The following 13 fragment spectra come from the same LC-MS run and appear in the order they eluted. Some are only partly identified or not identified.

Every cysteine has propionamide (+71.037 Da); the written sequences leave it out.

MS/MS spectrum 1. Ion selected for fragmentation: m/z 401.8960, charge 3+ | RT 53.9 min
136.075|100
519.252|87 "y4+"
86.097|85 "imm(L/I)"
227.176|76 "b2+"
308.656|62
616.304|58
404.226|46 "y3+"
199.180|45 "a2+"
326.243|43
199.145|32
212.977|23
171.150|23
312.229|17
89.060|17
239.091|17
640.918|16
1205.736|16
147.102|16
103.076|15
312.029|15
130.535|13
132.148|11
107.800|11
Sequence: LLKDTLDAWK as its M+1 isotope, probability 30%
Measured neutral mass: 1202.666 Da (M+1 peak)

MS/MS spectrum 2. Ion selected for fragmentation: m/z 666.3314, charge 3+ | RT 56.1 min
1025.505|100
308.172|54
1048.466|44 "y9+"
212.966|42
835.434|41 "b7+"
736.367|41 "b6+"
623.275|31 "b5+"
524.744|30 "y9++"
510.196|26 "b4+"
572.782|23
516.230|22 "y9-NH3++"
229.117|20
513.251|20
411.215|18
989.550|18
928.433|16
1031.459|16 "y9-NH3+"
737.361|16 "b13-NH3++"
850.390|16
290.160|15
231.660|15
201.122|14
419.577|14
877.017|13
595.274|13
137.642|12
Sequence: DQHEIIVIPTNTENNMK as its M+1 isotope, probability 90%
Intensity explained: 39%; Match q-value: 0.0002; Measured neutral mass: 1995.972 Da (M+1 peak)

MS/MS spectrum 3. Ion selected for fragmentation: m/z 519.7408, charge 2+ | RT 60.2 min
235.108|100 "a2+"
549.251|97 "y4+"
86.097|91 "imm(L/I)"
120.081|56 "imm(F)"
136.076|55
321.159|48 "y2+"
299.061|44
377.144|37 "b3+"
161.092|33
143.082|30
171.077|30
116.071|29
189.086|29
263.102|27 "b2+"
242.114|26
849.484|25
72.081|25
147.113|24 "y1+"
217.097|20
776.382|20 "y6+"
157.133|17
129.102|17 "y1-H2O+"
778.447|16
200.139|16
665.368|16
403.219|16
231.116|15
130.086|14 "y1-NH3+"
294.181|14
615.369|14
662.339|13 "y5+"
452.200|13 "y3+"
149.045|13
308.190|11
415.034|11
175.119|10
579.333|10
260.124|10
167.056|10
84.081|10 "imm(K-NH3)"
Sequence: N(+0.98)FNLPMCK, probability 98%
Intensity explained: 51%; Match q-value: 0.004; Measured neutral mass: 1037.467 Da

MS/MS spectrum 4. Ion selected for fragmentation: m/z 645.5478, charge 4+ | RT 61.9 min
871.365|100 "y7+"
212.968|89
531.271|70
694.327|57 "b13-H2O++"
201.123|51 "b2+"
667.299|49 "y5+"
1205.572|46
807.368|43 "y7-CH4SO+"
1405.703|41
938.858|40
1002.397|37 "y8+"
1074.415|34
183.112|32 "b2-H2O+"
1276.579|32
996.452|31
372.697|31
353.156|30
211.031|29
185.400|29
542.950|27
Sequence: TVYLVHNFTESGGVAMGM(+15.99)YNQDK as its M+2 isotope, probability 30% or TVYLVHN(+0.98)FTESGGVAMGM(+15.99)YNQDK as its M+1 isotope, probability 30%
Deamidation and a 13C precursor both add about 1 Da.
Measured neutral mass: 2578.162 Da (M+2 peak)

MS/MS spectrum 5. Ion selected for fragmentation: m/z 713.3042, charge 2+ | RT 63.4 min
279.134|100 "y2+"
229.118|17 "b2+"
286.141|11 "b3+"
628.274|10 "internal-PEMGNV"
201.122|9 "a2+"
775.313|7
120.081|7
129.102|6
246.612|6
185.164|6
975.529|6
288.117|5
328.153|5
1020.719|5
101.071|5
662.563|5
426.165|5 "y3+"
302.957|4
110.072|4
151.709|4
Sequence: DLGSPEMGNVM(+15.99)PY, probability 60% or DLGSPEM(+15.99)GNVMPY, probability 15%
Too few site-determining ions to place the modification firmly.
Measured neutral mass: 1424.594 Da

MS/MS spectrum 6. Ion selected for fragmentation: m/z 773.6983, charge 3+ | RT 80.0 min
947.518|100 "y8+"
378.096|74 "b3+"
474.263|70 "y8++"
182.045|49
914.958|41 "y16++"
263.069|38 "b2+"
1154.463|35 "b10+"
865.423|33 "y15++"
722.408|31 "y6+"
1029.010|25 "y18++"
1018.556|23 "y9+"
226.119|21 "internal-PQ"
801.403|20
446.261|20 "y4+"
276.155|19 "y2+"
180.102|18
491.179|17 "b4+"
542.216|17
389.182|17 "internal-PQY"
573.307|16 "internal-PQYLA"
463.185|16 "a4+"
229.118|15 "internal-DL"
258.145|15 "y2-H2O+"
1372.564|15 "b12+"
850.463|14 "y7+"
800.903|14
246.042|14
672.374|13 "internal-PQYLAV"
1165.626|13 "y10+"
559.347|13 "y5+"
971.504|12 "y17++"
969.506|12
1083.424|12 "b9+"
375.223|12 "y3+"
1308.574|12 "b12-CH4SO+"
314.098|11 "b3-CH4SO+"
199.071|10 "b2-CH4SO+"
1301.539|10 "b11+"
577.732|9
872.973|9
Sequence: DM(+15.99)DLVEVNEAFAPQYLAVEK with a sodium ion in place of a proton (+21.982 Da); the site is not settled, probability 90%
Measured neutral mass: 2318.073 Da

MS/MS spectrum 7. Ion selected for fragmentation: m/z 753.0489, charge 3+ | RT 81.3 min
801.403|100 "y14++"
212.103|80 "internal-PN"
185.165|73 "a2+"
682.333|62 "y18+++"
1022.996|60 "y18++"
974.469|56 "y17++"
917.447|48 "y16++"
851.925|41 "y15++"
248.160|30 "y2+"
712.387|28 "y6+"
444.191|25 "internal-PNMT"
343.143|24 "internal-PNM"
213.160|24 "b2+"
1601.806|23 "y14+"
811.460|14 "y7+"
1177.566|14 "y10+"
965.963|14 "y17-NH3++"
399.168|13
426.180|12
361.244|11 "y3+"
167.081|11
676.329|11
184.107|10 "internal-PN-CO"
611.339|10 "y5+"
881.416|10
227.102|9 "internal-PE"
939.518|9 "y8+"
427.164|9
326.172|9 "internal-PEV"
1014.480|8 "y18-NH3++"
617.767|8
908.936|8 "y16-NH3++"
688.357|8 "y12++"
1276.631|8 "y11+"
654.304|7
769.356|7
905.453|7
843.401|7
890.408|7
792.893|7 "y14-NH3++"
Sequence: LVPNMTPEVVSEQVTSYLTK with a sodium ion in place of a proton (+21.982 Da) (unlocalised), probability 90%
Measured neutral mass: 2256.125 Da

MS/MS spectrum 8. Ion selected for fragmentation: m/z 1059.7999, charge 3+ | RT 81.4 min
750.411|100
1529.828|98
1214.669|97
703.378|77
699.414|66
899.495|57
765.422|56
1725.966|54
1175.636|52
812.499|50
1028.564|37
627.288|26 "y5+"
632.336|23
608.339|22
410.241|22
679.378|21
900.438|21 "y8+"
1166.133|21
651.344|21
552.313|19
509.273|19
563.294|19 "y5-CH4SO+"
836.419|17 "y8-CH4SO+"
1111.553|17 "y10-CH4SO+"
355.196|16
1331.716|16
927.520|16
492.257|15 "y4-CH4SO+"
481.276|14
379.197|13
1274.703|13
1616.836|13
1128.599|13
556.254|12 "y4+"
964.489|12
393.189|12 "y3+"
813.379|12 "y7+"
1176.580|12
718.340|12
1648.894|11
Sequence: SALGENAYEWNDNEMYLFQSSVAYAM(+15.99)R as its M+2 isotope, probability 50%
Measured neutral mass: 3176.378 Da (M+2 peak)

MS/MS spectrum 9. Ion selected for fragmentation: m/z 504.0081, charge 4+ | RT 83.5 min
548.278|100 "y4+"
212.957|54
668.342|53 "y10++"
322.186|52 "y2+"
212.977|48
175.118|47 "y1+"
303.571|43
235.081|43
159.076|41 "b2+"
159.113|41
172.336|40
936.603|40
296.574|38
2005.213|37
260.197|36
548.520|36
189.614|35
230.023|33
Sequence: SASVQGFFLNHYLPEFR as its M+1 isotope, probability 90%
Intensity explained: 36%; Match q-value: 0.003; Measured neutral mass: 2012.003 Da (M+1 peak)

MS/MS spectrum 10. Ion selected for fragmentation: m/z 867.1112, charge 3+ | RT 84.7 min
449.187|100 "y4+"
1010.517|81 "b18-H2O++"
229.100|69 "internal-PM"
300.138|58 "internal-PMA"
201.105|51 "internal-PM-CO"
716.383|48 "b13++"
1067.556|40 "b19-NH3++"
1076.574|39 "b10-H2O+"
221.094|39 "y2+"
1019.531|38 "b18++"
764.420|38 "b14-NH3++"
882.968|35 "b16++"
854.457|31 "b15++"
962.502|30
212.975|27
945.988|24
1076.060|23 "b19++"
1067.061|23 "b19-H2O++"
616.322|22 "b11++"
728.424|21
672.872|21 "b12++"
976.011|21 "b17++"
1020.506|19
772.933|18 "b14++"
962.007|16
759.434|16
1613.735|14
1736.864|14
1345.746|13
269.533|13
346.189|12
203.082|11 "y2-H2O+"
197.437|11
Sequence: NTTLNRPLSPHISIYGWSLPMAM, probability 90%
Intensity explained: 78%; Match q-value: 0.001; Measured neutral mass: 2598.312 Da; Termini: one end was not made by the enzyme

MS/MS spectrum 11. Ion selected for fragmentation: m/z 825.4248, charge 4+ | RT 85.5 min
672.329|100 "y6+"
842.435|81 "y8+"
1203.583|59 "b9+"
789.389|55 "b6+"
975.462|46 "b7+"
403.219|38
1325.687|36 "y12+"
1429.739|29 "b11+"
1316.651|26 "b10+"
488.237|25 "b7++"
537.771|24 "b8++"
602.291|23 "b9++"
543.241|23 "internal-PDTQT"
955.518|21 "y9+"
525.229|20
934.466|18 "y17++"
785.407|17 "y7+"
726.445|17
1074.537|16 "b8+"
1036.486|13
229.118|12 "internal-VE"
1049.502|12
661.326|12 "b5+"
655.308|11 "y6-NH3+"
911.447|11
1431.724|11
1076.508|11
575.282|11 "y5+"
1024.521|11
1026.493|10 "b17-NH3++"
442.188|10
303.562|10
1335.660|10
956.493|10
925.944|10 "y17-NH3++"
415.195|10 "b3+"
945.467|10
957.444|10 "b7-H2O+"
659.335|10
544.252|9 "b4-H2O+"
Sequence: REEFVQWVELLPDTQTPSWLGLPNNAEK as its M+2 isotope, probability 99%
Intensity explained: 77%; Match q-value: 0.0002; Measured neutral mass: 3297.670 Da (M+2 peak)

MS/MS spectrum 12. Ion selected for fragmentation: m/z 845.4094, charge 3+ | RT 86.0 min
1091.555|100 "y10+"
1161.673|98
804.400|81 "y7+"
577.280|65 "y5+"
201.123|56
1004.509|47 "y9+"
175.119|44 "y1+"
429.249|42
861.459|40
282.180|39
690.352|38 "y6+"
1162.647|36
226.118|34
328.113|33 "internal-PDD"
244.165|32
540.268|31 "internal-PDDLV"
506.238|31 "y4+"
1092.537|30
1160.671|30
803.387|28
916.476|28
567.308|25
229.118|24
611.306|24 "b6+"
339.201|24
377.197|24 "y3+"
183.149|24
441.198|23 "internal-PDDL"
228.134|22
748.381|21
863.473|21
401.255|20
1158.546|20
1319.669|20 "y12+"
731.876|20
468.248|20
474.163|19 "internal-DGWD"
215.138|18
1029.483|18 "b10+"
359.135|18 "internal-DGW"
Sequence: VAPDDLVFDGWDISSLNLAEAMR, probability 99%
Intensity explained: 45%; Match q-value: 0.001; Measured neutral mass: 2533.206 Da; Termini: one end was not made by the enzyme

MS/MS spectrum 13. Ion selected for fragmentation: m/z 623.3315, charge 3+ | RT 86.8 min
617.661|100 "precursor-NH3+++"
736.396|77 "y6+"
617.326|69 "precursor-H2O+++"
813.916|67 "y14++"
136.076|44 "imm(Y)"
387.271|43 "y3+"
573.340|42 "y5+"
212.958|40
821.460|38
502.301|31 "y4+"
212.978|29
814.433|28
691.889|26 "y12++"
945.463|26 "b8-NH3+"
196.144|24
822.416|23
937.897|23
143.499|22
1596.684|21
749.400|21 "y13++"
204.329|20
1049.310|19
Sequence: QLEDLVIEAVYADVLR with a sodium ion in place of a proton (+21.982 Da) (unlocalised), probability 40%
Measured neutral mass: 1866.973 Da

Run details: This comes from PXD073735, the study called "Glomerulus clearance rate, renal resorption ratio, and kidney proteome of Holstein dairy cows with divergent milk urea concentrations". Species sampled: Bos taurus. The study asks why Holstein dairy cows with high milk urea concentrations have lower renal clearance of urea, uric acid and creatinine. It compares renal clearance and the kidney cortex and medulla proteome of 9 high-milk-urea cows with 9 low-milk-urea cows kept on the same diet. Conditions of this sample: strain: German Holstein; material: kidney cortex and medulla; medium: total mixed ration, 15% crude protein. The digesting enzyme was trypsin. Instrument used: Q Exactive HF.